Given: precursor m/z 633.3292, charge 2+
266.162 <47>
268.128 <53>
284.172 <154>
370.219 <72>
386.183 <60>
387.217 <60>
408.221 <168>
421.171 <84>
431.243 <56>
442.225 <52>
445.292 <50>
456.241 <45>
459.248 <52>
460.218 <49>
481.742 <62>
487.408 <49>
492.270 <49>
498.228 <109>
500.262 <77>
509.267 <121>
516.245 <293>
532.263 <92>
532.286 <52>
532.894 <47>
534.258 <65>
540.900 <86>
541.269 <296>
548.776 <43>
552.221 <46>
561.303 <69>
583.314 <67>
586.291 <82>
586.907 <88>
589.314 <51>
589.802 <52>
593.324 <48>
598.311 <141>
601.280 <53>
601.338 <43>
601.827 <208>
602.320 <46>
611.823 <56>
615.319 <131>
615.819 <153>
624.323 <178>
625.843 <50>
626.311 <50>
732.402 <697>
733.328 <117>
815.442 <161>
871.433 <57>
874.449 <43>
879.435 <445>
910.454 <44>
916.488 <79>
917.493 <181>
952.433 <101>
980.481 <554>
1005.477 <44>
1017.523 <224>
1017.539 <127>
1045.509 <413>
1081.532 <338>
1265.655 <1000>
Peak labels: [(284.17, "y2"), (431.24, "y3"), (532.29, "y4"), (732.40, "y6"), (879.44, "y7"), (980.48, "y8"), (1081.53, "y9"), (541.27, "y9++"), (534.26, "b5"), (266.16, "y2-H2O"), (815.44, "y7-CH4SO"), (916.49, "y8-CH4SO"), (481.74, "y8-H2O++"), (1017.54, "y9-CH4SO"), (509.27, "y9-CH4SO++"), (532.26, "y9-H2O++"), (516.25, "b5-H2O"), (615.32, "b6-H2O"), (624.32, "prec-H2O++"), (1265.66, "prec"), (386.18, "internal TFH")]
Putative IDs:
* ALTTM(ox)VTTFHK: 99%
Modifications: oxidation on M5
Monoisotopic mass: 1264.6486 Da
Bonds covered: 7 of 10
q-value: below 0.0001
From protein: Protein S100 (S100A5, A0AAA9SGE0)
Location: 8-18
Measured neutral mass: 1264.644 Da

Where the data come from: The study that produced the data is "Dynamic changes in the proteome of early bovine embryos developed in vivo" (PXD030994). Species of origin: Bos taurus. Recorded for this sample: strain: Holstein (donor dams); material: pooled embryos; setting: developed in vivo; time: blastocyst. Proteolysis: trypsin. Instrument for these spectra: timsTOF Pro.